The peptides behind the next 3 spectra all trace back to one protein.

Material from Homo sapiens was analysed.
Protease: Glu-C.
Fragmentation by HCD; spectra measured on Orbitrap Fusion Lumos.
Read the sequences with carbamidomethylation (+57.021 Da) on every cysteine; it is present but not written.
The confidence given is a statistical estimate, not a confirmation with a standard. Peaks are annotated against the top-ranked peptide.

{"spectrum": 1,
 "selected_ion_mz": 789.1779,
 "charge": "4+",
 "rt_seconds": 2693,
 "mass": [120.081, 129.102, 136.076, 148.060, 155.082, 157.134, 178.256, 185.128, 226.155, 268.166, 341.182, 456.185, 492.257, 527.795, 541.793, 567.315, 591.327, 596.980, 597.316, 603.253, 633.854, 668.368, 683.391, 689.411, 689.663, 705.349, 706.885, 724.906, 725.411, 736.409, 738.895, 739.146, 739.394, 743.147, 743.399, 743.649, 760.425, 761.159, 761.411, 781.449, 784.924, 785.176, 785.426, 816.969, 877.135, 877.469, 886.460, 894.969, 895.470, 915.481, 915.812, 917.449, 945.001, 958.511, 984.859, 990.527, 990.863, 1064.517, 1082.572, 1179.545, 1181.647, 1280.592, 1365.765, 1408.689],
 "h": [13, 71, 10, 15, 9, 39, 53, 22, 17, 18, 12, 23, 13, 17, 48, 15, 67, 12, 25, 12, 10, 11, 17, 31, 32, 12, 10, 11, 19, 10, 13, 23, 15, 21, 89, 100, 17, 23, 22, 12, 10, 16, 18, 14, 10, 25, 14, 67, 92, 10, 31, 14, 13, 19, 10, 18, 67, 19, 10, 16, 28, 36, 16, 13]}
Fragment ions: y_16^2+ isotope 895.470 | y_16^2+ 894.969 | a_2 157.134 | y_11 1280.592 | y_24^3+ isotope 915.812 | y_23^3+ isotope 877.469 | y_16^3+ isotope 597.316 | y_4 456.185 | b_2 185.128 | y_26^4+ 743.147 | y_9 1064.517 | y_26^3+ 990.527 | PGI internal 268.166 | p-NH3^4+ 2nd isotope 785.426 | b_12^2+ 683.391 | b_14^2+ 760.425 | p-NH3^4+ isotope 785.176 | y_10 1179.545 | b_12 1365.765 | y_1 148.060 | b_15^2+ 816.969 | y_16-NH3^2+ 886.460 | y_8 917.449 | immonium F 120.081 | y_12 1408.689 | y_5 603.253 | y_16^3+ 596.980 | PKD internal 341.182 | y_23^3+ 877.135 | p-NH3^4+ 784.924 | y_24^3+ 915.481 | b_11^2+ 633.854
Rank 1: LAPKDIRVNCVVPGIIKTDFSKVFHGNE
Estimated confidence: 0.99

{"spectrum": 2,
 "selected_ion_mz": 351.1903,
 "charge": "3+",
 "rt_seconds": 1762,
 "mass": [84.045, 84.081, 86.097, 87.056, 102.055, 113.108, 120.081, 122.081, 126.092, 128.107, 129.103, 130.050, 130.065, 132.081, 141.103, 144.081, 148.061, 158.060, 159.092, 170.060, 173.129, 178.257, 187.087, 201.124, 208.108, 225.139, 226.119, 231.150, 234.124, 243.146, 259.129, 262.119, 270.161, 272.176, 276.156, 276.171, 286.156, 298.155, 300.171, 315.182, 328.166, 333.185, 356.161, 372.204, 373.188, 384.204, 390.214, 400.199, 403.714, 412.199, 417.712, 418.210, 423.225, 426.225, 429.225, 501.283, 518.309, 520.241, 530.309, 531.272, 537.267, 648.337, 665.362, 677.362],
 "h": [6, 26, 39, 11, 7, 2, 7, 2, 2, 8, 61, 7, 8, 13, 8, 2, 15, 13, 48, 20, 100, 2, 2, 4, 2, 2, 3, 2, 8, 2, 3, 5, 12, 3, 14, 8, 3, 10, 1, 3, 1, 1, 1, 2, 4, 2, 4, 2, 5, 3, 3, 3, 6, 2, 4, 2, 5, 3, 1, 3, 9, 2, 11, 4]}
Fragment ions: a_2 173.129 | immonium W 159.092 | immonium L/I 86.097 | immonium K-NH3 84.081 | y_1 148.061 | y_2 276.156 | y_5 665.362 | immonium N 87.056 | y_4 537.267 | NF-CO internal 234.124 | FK internal 276.171 | immonium F 120.081 | immonium E 102.055 | y_1-H2O 130.050 | immonium E-H2O 84.045 | y_3 423.225 | NF internal 262.119 | KNFK internal 518.309 | KNF internal 390.214 | b_2 201.124 | WKN internal 429.225 | y_6-NH3^2+ isotope 418.210 | WK internal 315.182 | y_6-NH3^2+ 417.712 | LW-CO internal 272.176 | y_2-NH3 259.129 | y_4-NH3 520.241 | y_6^2+ 426.225 | y_5-NH3 648.337 | KN internal 243.146 | LW internal 300.171 | y_5^2+ 333.185
Rank 1: SLWKNFKE
Estimated confidence: 0.99

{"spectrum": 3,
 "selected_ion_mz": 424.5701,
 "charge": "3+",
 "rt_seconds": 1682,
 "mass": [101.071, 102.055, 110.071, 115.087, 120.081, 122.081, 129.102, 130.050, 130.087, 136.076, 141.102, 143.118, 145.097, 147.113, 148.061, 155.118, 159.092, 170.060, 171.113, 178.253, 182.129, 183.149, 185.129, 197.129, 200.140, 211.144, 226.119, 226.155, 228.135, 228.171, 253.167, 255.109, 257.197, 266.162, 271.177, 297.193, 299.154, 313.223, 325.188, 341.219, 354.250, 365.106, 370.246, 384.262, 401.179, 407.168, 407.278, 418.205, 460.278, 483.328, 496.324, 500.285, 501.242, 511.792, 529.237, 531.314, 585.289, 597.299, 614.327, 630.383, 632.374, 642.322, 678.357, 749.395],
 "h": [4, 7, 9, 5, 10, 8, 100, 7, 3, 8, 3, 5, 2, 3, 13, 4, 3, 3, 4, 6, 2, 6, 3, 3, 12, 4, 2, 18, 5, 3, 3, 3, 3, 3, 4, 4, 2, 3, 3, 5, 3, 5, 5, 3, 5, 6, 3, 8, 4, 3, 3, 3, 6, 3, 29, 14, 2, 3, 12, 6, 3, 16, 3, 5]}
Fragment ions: b_4 529.237 | b_5 642.322 | y_5 531.314 | y_1 148.061 | a_5 614.327 | y_1-H2O 130.050 | immonium E 102.055 | a_4 501.242 | y_6 630.383 | VAKA internal 370.246 | QLV internal 341.219 | b_3 401.179 | AKA internal 271.177 | y_4 460.278 | immonium Q 101.071 | AKAL internal 384.262 | KAL internal 313.223 | b_2-NH3 255.109 | y_5^2+ 266.162
Rank 1: DREQLVAKALE
Estimated confidence: 0.99

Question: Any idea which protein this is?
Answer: Dehydrogenase/reductase SDR family member 2, mitochondrial (DHRS2, Q13268).

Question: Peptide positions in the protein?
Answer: DREQLVAKALE (99-109), LAPKDIRVNCVVPGIIKTDFSKVFHGNE (203-230), SLWKNFKE (231-238).

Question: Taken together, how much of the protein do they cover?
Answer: 47 of 280 amino acid residues (17%).